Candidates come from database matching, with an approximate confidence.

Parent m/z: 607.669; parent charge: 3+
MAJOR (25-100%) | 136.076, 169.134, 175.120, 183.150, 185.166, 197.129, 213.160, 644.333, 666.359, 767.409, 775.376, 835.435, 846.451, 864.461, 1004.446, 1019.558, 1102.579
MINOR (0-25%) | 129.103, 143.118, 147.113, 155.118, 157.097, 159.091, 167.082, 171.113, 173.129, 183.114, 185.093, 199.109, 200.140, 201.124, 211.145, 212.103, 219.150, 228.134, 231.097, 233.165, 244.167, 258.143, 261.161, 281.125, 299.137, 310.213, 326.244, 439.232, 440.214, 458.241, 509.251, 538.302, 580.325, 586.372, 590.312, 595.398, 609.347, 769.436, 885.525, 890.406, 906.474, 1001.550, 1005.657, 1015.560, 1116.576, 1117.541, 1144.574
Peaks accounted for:
136.08 → imm(Y)
175.12 → y1
185.17 → a2
213.16 → b2
228.13 → int. GAV
281.13 → int. PSN-H2O
299.14 → int. PSN
326.24 → b3
439.23 → y3
538.30 → y4
666.36 → y6
767.41 → y7
846.45 → y8-H2O
864.46 → y8
1144.57 → y11-H2O
Top hit: VLLFVSPSNPTGAVYTR 99%
Mods: none
Formula: C84H133N21O24
Calculated monoisotopic mass: 1819.9832 Da
Cleavages seen: 8 of 16
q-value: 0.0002
Protein: Aminotransferase (SRIMR7_22210, A0ABY3Z8T3)
Position in protein: 182-198
Protein's organism: Streptomyces rimosus
Residues whose order the peaks leave open: V1-L2, F4-N9, G12-A13, Y15-T16

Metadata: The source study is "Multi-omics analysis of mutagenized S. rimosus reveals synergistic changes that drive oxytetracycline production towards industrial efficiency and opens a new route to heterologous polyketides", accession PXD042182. Sample organism: Streptomyces rimosus subsp. rimosus. Conditions of this sample: material: cells. Digestion was done with trypsin. Instrument of acquisition: Q Exactive HF. Fragments with a clear isotope pattern were recalculated as singly charged ions.